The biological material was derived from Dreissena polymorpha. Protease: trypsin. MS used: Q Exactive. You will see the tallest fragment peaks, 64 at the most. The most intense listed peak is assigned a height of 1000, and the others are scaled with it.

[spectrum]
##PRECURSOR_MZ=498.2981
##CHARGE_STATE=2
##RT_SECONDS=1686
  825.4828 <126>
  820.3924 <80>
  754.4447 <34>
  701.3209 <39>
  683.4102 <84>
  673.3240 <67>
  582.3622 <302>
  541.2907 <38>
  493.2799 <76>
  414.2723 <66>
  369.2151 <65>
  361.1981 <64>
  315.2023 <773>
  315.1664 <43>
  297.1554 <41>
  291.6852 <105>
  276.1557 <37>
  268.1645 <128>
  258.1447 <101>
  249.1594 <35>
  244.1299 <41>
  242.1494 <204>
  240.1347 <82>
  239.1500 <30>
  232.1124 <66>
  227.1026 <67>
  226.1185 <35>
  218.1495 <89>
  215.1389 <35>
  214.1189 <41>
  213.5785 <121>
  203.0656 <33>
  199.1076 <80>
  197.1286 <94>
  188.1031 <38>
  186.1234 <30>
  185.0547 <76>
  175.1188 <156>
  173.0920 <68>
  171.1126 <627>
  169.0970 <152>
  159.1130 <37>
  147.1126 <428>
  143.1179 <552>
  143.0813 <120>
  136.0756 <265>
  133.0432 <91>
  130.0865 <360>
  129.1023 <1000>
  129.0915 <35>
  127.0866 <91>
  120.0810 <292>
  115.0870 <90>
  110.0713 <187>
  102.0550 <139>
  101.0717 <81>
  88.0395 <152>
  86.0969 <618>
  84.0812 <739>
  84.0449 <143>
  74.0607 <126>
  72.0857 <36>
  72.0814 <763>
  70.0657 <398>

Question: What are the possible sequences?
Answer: VAAATPAVPAK
How sure: 99%

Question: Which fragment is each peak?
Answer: 70.0657 (imm(P)), 72.0814 (imm(V)), 74.0607 (imm(T)), 84.0812 (imm(K-NH3)), 115.0870 (int. AA-CO), 129.1023 (y1-H2O), 130.0865 (y1-NH3), 143.0813 (int. AA), 143.1179 (a2), 147.1126 (y1), 169.0970 (int. PA), 171.1126 (b2), 173.0920 (int. AT), 197.1286 (int. VP), 199.1076 (int. TP), 214.1189 (int. AAA), 218.1495 (y2), 226.1185 (int. AAT-H2O), 242.1494 (b3), 244.1299 (int. AAT), 268.1645 (int. PAV), 291.6852 (y6^2+), 315.1664 (int. AAAT), 315.2023 (y3), 369.2151 (y8-NH3^2+), 414.2723 (y4), 493.2799 (b6-H2O), 582.3622 (y6), 683.4102 (y7), 754.4447 (y8), 825.4828 (y9)

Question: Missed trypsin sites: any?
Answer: No.

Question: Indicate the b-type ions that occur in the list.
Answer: b2 and b3.

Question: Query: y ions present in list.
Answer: y1, y2, y3, y4, y6, y7, y8 and y9.

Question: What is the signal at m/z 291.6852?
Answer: m/z 291.6852 = y6^2+; the last 6 residues (PAVPAK), charge 2+.